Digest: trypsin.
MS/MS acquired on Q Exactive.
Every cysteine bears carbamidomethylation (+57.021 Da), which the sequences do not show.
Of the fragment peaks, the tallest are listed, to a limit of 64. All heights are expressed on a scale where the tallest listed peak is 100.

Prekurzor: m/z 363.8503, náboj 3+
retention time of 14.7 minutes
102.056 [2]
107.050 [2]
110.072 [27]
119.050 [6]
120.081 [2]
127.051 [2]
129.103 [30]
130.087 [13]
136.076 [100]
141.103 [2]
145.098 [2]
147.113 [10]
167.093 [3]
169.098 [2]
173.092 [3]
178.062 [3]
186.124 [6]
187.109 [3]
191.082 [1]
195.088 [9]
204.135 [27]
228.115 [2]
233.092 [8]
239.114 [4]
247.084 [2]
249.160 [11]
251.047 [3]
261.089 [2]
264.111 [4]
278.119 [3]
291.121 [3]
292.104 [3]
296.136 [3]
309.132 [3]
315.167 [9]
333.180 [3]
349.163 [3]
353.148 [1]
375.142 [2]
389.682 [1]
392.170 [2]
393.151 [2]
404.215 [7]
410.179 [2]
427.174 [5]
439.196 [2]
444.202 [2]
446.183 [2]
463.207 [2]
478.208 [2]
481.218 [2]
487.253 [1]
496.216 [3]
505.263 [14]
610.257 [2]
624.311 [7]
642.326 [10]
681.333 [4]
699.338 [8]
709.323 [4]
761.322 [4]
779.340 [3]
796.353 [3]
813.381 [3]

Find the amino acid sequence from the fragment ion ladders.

For the precursor at m/z 363.8503 in charge state 3+, the neutral mass is 1088.529 Da.

y-ion series, C-terminus onward, starting at 19.018 (water plus a proton):
y1 147.113: +128.095 = K
y2 204.135: +57.022 = G
y3 333.180: +129.045 = E
y4 404.215: +71.035 = A
y5 505.263: +101.048 = T
y6 642.326: +137.063 = H
y7 699.338: +57.012 = G
y8 813.381: +114.043 = N
Delta (MH+ - last y): 276.16 = a gap that may be L/I + Y (this step gives no order)

From these steps alone: <276.16>NGHTAEGK.

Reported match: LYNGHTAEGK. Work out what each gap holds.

The gap of 276.16 is LY, calculated 276.147.
Its calculated mass is 1088.525 Da, and the precursor gives 1088.529.

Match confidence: 99%
What each peak is: 102.056 (imm E) | 110.072 (imm H) | 129.103 (y1-H2O) | 130.087 (y1-NH3) | 136.076 (imm Y) | 145.098 (TA-CO internal) | 147.113 (y1) | 167.093 (y3 2+) | 173.092 (TA internal) | 186.124 (y2-H2O) | 187.109 (y2-NH3) | 195.088 (GH internal) | 204.135 (y2) | 239.114 (HT internal) | 249.160 (a2) | 296.136 (GHT internal) | 309.132 (NGH internal) | 315.167 (y3-H2O) | 333.180 (y3) | 404.215 (y4) | 410.179 (NGHT internal) | 439.196 (HTAE internal) | 463.207 (b9-H2O 2+) | 487.253 (y5-H2O) | 505.263 (y5) | 624.311 (y6-H2O) | 642.326 (y6) | 681.333 (y7-H2O) | 699.338 (y7) | 796.353 (y8-NH3) | 813.381 (y8)